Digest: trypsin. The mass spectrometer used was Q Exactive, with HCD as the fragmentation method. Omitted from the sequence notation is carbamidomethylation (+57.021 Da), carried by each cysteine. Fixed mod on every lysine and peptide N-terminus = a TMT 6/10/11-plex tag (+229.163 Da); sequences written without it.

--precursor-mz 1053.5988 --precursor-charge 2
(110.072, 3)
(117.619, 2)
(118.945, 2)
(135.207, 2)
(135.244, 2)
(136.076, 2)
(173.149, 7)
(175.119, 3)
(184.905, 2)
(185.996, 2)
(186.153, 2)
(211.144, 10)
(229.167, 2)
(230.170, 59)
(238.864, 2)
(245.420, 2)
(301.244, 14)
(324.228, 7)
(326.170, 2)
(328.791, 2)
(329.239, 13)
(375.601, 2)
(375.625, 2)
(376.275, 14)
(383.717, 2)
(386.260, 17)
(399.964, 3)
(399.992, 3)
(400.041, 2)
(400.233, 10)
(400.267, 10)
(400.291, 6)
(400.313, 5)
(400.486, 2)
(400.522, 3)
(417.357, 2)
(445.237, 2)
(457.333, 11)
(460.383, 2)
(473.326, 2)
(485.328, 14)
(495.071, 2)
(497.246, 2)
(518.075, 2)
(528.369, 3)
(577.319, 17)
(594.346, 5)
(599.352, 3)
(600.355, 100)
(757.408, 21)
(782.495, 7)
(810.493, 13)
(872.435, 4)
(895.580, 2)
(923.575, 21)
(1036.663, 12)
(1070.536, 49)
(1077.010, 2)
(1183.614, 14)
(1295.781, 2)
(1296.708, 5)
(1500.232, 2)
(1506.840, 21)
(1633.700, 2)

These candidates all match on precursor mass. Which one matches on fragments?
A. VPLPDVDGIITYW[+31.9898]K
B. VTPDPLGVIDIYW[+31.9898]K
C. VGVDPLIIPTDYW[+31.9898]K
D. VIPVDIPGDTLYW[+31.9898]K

C, that is, VGVDPLIIPTDYW[+31.9898]K. Series b and y, matched ions: 4 for A, 4 for B, 15 for C and 4 for D.

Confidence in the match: 0.90
Ions assigned:
* 136.076 = immonium Y
* 211.144 = internal PL
* 230.170 = intact tag
* 301.244 = a1
* 324.228 = internal PLI
* 326.170 = internal DPL
* 329.239 = b1
* 376.275 = y1
* 386.260 = b2
* 457.333 = a3
* 485.328 = b3
* 577.319 = y2-17
* 594.346 = y2
* 600.355 = b4
* 757.408 = y3
* 782.495 = a6
* 810.493 = b6
* 872.435 = y4
* 895.580 = a7
* 923.575 = b7
* 1036.663 = b8
* 1070.536 = y6
* 1183.614 = y7
* 1296.708 = y8
* 1506.840 = y10